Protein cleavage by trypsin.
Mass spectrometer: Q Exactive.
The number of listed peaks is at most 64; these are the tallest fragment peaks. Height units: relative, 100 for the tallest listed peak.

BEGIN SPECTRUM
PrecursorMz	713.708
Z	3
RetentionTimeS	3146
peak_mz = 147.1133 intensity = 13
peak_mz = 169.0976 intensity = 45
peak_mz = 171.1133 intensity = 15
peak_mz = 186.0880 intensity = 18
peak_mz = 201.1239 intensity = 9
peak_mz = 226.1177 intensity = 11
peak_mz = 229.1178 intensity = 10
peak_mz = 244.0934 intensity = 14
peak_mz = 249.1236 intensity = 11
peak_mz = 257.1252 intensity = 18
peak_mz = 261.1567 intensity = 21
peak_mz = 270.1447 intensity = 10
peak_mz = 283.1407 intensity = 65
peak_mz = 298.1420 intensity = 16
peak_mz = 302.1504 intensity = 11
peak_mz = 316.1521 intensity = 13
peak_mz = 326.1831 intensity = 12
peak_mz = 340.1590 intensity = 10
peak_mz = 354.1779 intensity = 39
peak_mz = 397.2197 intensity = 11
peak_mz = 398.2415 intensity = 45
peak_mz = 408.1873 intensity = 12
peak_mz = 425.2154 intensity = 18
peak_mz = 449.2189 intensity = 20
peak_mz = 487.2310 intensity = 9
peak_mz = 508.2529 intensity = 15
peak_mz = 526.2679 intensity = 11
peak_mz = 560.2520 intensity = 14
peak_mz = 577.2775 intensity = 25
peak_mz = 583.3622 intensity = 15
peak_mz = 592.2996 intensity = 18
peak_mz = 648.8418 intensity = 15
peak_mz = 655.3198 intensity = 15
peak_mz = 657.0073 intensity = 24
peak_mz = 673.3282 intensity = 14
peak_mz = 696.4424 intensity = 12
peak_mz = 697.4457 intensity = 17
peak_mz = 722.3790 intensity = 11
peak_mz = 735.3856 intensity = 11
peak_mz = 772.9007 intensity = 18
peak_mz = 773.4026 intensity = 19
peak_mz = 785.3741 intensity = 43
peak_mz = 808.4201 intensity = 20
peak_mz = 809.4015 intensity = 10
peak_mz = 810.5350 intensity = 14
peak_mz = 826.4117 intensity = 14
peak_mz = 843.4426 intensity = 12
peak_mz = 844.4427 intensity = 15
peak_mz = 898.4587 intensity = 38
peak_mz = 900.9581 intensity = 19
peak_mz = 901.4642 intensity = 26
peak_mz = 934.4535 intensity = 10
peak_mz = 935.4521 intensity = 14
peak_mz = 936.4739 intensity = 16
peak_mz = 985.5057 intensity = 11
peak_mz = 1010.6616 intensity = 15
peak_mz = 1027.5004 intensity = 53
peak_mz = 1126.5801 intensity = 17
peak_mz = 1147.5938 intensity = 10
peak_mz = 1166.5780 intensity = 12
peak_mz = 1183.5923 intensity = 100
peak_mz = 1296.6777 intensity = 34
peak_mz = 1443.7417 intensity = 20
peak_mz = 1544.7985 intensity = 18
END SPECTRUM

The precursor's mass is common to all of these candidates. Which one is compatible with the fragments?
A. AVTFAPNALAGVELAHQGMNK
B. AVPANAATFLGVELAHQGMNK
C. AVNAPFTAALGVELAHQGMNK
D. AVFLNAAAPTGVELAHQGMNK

Which one? B, AVPANAATFLGVELAHQGMNK.

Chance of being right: 0.99
Matched peaks: y1 = 147.11 | y2 = 261.16 | y4 = 449.22 | y5 = 577.28 | y7 = 785.37 | y8 = 898.46 | y9 = 1027.50 | y10 = 1126.58 | y11 = 1183.59 | y11^2+ = 592.30 | y12 = 1296.68 | y12^2+ = 648.84 | y13 = 1443.74 | y13^2+ = 722.38 | y14 = 1544.80 | y14^2+ = 772.90 | y15^2+ = 808.42 | y17^2+ = 900.96 | y18^2+ = 936.47 | y19^3+ = 657.01 | b2 = 171.11 | b9 = 843.44 | y5-NH3 = 560.25 | b9-NH3 = 826.41 | b16-NH3^2+ = 773.40 | int PA = 169.10 | int AN = 186.09 | int VE-CO = 201.12 | int VE = 229.12 | int TF = 249.12 | int ANA = 257.13 | int PAN = 283.14 | int PANA = 354.18 | int PANAA = 425.22 | y17^2+ iso1 = 901.46
Likely co-fragmented peptide: ESVVSLILGKPPGK, 2+, precursor 712.43. Ions: b3 = 316.15 | y4 = 398.24 | y6 = 583.36 | y7 = 696.44